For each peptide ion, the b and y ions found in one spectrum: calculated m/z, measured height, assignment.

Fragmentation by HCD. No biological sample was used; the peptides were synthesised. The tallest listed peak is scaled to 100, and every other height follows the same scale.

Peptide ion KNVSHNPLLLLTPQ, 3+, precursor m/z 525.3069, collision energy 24
147.076 31 y1+
244.129 100 y2+
340.677 3 b6++
345.177 5 y3+
445.746 4 b8++
502.288 14 b9++
558.830 29 b10++
566.305 1 b5+
615.372 31 b11++
665.896 66 b12++
666.388 41 y12++
714.422 4 b13++
1003.568 1 b9+

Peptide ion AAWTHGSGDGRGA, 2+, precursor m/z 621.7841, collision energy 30
143.081 5 b2+
147.076 2 y2+
329.161 13 b3+
360.199 39 y4+
384.675 1 b8++
407.184 74 y9++
430.208 12 b4+
457.707 42 y10++
475.226 2 y5+
532.247 10 y6+
548.750 6 b11++
550.747 44 y11++
567.267 11 b5+
577.260 2 b12++
586.266 18 y12++
619.279 19 y7+
624.289 6 b6+
676.301 100 y8+
711.321 3 b7+
768.342 2 b8+
813.360 64 y9+
883.369 13 b9+
914.407 34 y10+
1100.487 5 y11+

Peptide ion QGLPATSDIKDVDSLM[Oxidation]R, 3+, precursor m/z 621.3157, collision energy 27
175.119 3 y1+
186.087 15 b2+
299.171 29 b3+
490.247 6 y8++
522.270 49 y4+
546.790 21 y9++
604.303 2 y10++
637.297 9 y5+
647.819 7 y11++
698.343 20 y12++
733.861 14 y13++
736.366 5 y6+
782.388 100 y14++
838.930 11 y15++
844.414 2 b16++
851.393 15 y7+
867.441 6 y16++
979.488 6 y8+

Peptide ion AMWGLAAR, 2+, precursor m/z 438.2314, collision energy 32
175.119 14 y1+
203.085 8 b2+
246.156 4 y2+
317.193 15 y3+
337.193 2 y6++
389.164 1 b3+
430.277 16 y4+
446.186 2 b4+
487.299 92 y5+
673.378 100 y6+
804.419 2 y7+

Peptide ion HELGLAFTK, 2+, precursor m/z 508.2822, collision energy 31
147.113 84 y1+
248.160 48 y2+
267.109 100 b2+
380.193 14 b3+
395.229 20 y3+
435.229 8 b8++
437.214 9 b4+
466.266 16 y4+
550.298 22 b5+
621.336 57 b6+
636.372 24 y6+
749.456 88 y7+
768.404 35 b7+
869.452 19 b8+
878.498 63 y8+

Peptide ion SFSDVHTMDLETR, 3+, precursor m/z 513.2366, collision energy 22
235.108 14 b2+
276.167 2 y2+
405.209 1 y3+
501.737 4 y8++
518.293 2 y4+
551.271 7 y9++
608.785 5 y10++
633.320 2 y5+
652.301 100 y11++
725.835 5 y12++
764.361 2 y6+
865.408 2 y7+

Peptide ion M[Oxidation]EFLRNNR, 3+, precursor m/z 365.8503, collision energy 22
175.119 3 y1+
202.106 1 y3++
277.085 4 b2+
280.157 21 y4++
289.162 2 y2+
336.699 96 y5++
403.205 6 y3+
410.233 100 y6++
424.154 2 b3+
474.754 62 y7++

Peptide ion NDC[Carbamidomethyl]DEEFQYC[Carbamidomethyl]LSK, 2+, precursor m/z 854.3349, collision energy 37
147.113 26 y1+
230.077 54 b2+
234.145 85 y2+
347.229 45 y3+
390.108 29 b3+
505.135 13 b4+
507.260 100 y4+
634.177 5 b5+
670.323 71 y5+
763.220 2 b6+
798.381 23 y6+
945.450 38 y7+
1074.492 16 y8+
1203.535 8 y9+
1318.562 9 y10+
1478.593 2 y11+

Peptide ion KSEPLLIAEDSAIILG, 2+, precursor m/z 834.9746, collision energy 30
189.123 41 y2+
216.134 2 b2+
302.207 20 y3+
345.177 12 b3+
415.292 2 y4+
426.763 4 b8++
442.230 2 b4+
491.284 5 b9++
548.798 6 b10++
555.314 10 b5+
592.314 31 b11++
627.832 77 b12++
668.398 29 b6+
684.374 58 b13++
740.917 15 b14++
781.482 67 b7+
797.459 2 b15++
852.519 13 b8+
981.562 7 b9+
1096.589 6 b10+
1183.620 6 b11+
1254.658 100 b12+
1367.742 65 b13+
1480.826 8 b14+

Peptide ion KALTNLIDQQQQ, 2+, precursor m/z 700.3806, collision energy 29
147.076 100 y1+
200.139 8 b2+
275.135 51 y2+
313.223 24 b3+
321.203 2 b6++
377.745 5 b7++
403.194 16 y3+
414.271 19 b4+
435.258 7 b8++
499.287 9 b9++
528.314 12 b5+
531.252 7 y4+
563.317 20 b10++
627.346 16 b11++
641.398 54 b6+
646.279 10 y5+
754.482 99 b7+
759.363 6 y6+
869.509 49 b8+
872.447 2 y7+
986.490 1 y8+
997.568 37 b9+
1087.538 2 y9+
1125.626 47 b10+
1253.685 19 b11+

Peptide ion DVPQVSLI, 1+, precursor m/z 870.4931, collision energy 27
215.103 2 b2+
245.186 2 y2+
312.155 2 b3+
431.286 4 y4+
440.214 23 b4+
539.282 26 b5+
559.345 1 y5+
626.314 8 b6+
656.398 100 y6+
739.398 6 b7+